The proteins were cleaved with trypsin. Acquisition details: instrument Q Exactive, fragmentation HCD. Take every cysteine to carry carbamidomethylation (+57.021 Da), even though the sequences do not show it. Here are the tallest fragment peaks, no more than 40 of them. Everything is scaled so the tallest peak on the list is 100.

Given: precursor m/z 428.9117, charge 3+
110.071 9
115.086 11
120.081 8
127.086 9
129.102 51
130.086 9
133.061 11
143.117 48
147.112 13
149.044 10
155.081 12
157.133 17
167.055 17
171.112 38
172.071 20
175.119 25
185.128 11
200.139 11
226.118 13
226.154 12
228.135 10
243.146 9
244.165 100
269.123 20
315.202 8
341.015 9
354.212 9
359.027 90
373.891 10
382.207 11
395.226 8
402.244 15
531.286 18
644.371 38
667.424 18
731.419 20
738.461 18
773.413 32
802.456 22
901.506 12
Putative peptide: VAVNKELEVQR [very likely]
Mods: none | Precursor mass error: -5.0 ppm | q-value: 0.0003 | Order taken from the database: V1-A2, V3-N4, V9-Q10
Peak annotations:
- y1, 175.119
- y3, 402.244
- y4, 531.286
- y5, 644.371
- y6, 773.413
- y7, 901.506
- b2, 171.112
- a2, 143.117